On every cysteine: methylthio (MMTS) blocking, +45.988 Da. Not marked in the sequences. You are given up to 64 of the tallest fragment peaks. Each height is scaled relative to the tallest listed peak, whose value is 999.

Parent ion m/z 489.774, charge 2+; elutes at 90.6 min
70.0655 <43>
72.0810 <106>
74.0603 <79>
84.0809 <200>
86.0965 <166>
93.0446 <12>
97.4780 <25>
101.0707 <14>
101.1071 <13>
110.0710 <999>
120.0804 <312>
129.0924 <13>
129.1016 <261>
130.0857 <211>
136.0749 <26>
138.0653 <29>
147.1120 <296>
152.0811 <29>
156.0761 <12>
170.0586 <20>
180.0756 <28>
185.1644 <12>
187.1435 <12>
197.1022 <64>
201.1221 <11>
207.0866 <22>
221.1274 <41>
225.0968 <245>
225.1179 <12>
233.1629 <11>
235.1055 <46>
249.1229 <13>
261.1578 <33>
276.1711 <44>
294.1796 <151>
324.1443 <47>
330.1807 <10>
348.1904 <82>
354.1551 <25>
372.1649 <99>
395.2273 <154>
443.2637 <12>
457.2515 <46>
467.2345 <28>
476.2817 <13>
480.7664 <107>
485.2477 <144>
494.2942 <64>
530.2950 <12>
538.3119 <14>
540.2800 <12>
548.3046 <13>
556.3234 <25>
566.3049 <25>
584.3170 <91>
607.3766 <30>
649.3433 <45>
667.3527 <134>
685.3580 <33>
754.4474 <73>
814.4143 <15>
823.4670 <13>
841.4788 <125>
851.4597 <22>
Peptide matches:
1. HSFIVTFK | 99%
Matched intensity: 91% | Cleavages seen: 7 of 7 | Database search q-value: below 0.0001 | Neutral mass: 977.533 Da | Stretches of unproven order: none
Peak annotations:
imm H: 110.0710
imm F: 120.0804
y1: 147.1120
y1-18: 129.1016
b2: 225.0968
y1-17: 130.0857
imm K-17: 84.0809
imm L/I: 86.0965
y3: 395.2273
y2: 294.1796
b4: 485.2477
b6-18: 667.3527
y7: 841.4788
parent-18^2: 480.7664
imm V: 72.0810
b3: 372.1649
b5: 584.3170
int SFI: 348.1904
imm T: 74.0603
y6: 754.4474
a2: 197.1022
y4: 494.2942
int SF: 235.1055
a4: 457.2515
y2-18: 276.1711
int TF-28: 221.1274
int FI: 261.1578
b6: 685.3580
y5: 607.3766
b4-18: 467.2345
a5: 556.3234
b3-18: 354.1551
b5-18: 566.3049
b2-18: 207.0866
b7-18: 814.4143
imm K: 101.1071
y7-18: 823.4670
y4-18: 476.2817
int TF: 249.1229
int VT: 201.1221
int FI-28: 233.1629
int SFI-18: 330.1807

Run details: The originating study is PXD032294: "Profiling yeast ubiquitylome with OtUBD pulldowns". Derived from Saccharomyces cerevisiae. The protease used was trypsin. Spectra from Q Exactive.